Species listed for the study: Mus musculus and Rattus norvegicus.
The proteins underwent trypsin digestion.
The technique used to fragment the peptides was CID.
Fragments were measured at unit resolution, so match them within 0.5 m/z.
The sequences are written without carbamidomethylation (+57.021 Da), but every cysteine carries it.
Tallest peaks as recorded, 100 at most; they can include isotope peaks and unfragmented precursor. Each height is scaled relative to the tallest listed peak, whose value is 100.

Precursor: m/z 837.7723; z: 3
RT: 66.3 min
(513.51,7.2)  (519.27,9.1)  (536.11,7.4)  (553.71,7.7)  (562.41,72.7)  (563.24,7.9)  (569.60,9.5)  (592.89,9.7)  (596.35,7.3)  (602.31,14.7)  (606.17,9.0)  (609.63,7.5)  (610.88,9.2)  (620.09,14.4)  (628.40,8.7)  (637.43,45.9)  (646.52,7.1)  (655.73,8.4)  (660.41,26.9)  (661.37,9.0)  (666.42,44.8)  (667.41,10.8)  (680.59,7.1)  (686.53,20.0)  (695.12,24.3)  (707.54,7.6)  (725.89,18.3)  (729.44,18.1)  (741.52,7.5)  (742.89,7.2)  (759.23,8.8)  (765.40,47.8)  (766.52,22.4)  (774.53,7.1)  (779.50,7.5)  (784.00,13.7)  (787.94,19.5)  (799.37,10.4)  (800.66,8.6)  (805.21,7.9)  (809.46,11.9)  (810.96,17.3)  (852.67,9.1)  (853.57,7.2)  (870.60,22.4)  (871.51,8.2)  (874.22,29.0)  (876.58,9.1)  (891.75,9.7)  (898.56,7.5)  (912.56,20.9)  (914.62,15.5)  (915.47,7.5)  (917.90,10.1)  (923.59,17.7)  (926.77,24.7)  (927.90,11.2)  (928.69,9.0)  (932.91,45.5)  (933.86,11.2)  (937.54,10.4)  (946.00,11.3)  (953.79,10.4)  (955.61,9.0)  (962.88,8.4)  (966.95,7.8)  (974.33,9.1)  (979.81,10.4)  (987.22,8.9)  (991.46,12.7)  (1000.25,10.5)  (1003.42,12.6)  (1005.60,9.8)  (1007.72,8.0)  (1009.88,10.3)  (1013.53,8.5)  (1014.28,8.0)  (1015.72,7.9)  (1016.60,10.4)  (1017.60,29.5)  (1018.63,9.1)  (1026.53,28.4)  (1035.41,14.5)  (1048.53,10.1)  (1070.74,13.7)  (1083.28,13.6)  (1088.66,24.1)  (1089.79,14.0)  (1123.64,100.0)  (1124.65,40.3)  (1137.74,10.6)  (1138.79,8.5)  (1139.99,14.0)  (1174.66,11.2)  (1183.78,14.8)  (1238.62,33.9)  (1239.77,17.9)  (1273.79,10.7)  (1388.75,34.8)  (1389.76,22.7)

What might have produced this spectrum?
KLVATM(+15.99)PLFANADPNFVTAM(+15.99)LSK (99%)

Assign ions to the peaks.
y6: 666.42
y7: 765.40
y8: 912.56
y9: 1026.53
y10: 1123.64
y10++: 562.41
y11: 1238.62
y11++: 620.09
y17++: 926.77
y18++: 1000.25
b5: 513.51
b6: 660.41
b8: 870.60
b9: 1017.60
b10: 1088.66
b12: 1273.79
b12++: 637.43
b13: 1388.75
b13++: 695.12
b15++: 800.66
b16++: 874.22
b17++: 923.59
b18++: 974.33
b20++: 1083.28
y12-H2O++: 646.52
a7: 729.44
b6 isotope: 661.37
y6 isotope: 667.41
y7 isotope: 766.52
b8 isotope: 871.51
b9 isotope: 1018.63
b10 isotope: 1089.79
y10 isotope: 1124.65
y11 isotope: 1239.77
b13 isotope: 1389.76